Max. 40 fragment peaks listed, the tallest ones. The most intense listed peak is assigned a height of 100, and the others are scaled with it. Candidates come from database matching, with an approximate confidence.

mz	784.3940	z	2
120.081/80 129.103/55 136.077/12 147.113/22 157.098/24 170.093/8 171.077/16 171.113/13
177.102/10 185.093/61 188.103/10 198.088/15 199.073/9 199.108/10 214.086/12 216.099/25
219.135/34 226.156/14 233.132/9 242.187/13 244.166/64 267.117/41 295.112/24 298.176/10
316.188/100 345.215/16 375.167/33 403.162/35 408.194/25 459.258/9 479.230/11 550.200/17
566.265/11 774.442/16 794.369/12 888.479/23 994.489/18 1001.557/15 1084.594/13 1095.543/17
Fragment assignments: y1+ +K 147.113; y2+ +P 244.166; y3+ +T 345.215; y4+ +N 459.258; y7+ +TTL 774.442; y8+ +N 888.479; y9+ +L 1001.557; b2+ +QS 216.099; y1-H2O+ 129.103; y2-H2O+ 226.156; b2-H2O+ 198.088; b2-NH3+ 199.073; b4-NH3+ 403.162; b5-NH3+ 550.200; a2+ 188.103; internal TTL-H2O 298.176; internal TTL 316.188; imm. F 120.081
Best candidate: QSGFM[Oxidation]LNTTLNTPK [0.99]
Mods: oxidation on M5
Monoisotopic mass: 1566.7712 Da
Precursor error: +1.4 ppm
Bonds covered: 8 of 13
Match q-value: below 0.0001
Observed mass: 1566.773 Da
Probably co-isolated: GC[Carbamidomethyl]SGLTSIDLSAC[Carbamidomethyl]TK (2+, m/z 785.37): y3+ 408.194; y4+ 479.230; y5+ 566.265; y7+ 794.369; y9+ 994.489; y10+ 1095.543

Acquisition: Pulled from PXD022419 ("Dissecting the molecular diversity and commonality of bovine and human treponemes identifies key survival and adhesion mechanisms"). Cell pellets lysed in SDS/DTT with heating and sonication, FASP digestion with trypsin, desalted; nanoLC on a 50 cm C18 column with a 90 min gradient; Q Exactive data-dependent top-10 HCD. Proteolytic enzyme: trypsin. The measurements were made on Q Exactive.